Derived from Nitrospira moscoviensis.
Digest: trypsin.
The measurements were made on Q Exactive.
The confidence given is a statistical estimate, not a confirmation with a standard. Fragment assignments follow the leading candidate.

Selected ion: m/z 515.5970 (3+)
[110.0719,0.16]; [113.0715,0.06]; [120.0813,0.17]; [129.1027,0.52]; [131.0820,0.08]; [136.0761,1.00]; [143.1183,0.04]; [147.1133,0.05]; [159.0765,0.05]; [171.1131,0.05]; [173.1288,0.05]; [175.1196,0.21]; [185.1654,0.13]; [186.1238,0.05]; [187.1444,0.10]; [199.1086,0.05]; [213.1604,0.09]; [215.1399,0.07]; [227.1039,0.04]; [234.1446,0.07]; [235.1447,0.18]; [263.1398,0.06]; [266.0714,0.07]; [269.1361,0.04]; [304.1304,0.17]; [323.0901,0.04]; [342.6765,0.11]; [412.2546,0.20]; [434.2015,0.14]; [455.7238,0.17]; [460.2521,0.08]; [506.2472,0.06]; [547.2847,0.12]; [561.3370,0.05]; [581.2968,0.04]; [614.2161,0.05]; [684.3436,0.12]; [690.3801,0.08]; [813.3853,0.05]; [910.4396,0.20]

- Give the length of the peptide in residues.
  Residues: 14.

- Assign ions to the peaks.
  110.0719 = imm H, 131.0820 = a2, 136.0761 = imm Y, 159.0765 = b2, 171.1131 = int TP-CO, 175.1196 = y1, 185.1654 = int VI-CO, 187.1444 = int IT-CO, 199.1086 = int TP, 213.1604 = int VI, 215.1399 = int IT, 227.1039 = int PE, 235.1447 = int YV-CO, 263.1398 = int YV, 304.1304 = b3-H2O, 342.6765 = y6^2, 434.2015 = y4, 455.7238 = y8^2, 506.2472 = y9^2, 547.2847 = y5, 684.3436 = y6, 813.3853 = y7, 910.4396 = y8

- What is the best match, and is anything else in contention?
  - GTYVITPEHLSGDR, 99%

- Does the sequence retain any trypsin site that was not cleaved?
  There are none.

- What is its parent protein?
  Uncharacterized protein (NITMOv2_0186, A0A0K2G6M7), residues 98 to 111.